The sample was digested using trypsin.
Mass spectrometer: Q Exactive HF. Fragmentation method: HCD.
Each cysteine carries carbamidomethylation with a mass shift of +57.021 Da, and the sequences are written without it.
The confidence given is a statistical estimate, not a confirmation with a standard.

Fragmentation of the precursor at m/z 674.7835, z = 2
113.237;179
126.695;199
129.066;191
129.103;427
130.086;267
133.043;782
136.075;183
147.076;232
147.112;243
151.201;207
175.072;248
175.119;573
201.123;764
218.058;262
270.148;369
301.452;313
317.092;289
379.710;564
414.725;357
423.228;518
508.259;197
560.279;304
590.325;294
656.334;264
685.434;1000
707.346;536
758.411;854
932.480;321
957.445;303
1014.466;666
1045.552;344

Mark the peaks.
- y1+, 147.112
- y5+, 560.279
- y6+, 707.346
- y8+, 957.445
- y9+, 1014.466
- b2+, 175.072
- y1-H2O+, 129.103
- y1-NH3+, 130.086
- b3-H2O+, 317.092
- a2+, 147.076
- imm(C(cam)), 133.043
- imm(Y), 136.075

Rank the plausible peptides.
SSCGSYFNANNK [high, 99%]

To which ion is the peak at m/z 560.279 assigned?
m/z 560.279 is y5+: the last 5 residues (NANNK), charge 1+.

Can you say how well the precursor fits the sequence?
Theoretical m/z = 674.7830, thus error = +0.8 ppm.